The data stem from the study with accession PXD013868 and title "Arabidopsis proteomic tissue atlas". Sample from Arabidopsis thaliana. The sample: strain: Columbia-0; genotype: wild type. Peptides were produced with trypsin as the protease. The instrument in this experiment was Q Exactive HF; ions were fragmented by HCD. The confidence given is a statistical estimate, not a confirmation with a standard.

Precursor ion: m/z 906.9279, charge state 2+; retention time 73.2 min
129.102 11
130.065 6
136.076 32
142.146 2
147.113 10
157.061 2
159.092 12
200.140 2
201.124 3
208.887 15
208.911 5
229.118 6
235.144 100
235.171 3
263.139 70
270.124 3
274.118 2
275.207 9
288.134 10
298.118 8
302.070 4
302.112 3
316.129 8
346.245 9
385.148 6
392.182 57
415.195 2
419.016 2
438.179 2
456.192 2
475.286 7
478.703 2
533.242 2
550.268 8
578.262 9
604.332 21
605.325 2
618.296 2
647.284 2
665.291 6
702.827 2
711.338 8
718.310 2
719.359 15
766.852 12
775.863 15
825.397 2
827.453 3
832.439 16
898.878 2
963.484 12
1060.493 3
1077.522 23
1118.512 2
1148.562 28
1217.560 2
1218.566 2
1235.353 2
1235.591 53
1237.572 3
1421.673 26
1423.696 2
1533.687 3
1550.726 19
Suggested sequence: YVEWSANMLDEEAKK
Reliability: firm, 99%
Could also be: n/a
Modified residues: none | Formula: C80H121N19O27S | Matched intensity: 89% | Cleavages seen: 14 of 14 | Neutral mass: 1811.841 Da | Order not fixed by the main ion series: none
Peaks accounted for: y1-H2O (129.10), Y immonium (136.08), y1 (147.11), W immonium (159.09), int. AK (200.14), int. VE-CO (201.12), int. VE (229.12), a2 (235.14), b2 (263.14), int. WS (274.12), y2 (275.21), int. EW-CO (288.13), int. EW-H2O (298.12), int. EW (316.13), y3 (346.25), b3 (392.18), int. VEW (415.20), y4 (475.29), a4 (550.27), b4 (578.26), y5 (604.33), y11 2+ (618.30), b5-H2O (647.28), b5 (665.29), y12-NH3 2+ (702.83), y12 2+ (711.34), y6 (719.36), y13-H2O 2+ (766.85), y13 2+ (775.86), y14 2+ (825.40), y7 (832.44), y8 (963.48), y9-NH3 (1060.49), y9 (1077.52), y10 (1148.56), y11-NH3 (1218.57), y11 (1235.59), y12 (1421.67), y13-NH3 (1533.69), y13 (1550.73)